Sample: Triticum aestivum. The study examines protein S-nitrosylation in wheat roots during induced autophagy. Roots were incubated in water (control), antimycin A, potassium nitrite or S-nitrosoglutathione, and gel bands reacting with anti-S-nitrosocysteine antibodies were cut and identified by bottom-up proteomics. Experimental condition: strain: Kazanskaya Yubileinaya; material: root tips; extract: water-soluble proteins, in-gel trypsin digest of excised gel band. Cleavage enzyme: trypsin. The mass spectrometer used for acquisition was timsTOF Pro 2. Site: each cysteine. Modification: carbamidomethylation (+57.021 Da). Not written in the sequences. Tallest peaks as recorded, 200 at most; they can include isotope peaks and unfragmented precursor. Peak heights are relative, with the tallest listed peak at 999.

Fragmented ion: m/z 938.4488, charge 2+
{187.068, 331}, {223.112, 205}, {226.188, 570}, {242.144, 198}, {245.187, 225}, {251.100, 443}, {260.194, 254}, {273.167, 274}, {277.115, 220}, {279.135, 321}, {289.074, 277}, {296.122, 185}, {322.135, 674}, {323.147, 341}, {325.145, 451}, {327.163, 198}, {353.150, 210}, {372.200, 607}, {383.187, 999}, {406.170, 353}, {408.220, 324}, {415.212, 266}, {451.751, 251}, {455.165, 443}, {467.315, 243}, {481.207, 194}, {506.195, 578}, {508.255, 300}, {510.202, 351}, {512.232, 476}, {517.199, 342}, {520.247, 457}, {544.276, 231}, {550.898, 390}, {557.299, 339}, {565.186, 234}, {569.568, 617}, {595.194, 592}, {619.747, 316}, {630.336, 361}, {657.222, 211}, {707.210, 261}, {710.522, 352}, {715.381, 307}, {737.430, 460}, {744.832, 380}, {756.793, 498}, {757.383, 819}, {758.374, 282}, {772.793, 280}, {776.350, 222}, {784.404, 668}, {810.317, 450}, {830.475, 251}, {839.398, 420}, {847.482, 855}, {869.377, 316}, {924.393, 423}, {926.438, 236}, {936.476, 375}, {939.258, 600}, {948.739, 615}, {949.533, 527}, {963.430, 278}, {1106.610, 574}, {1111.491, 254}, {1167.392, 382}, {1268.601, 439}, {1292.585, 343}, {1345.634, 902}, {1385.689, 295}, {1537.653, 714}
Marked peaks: 251.100 is b2 | 260.194 is y2 | 322.135 is b3 | 847.482 is y8 | 1106.610 is y11
Putative IDs:
1. SYAFADDGTTTINATSIK: 90%
Formula: C81H126N20O31
Theoretical neutral mass: 1874.8898 Da
Intensity explained: 10%
Observed mass: 1874.883 Da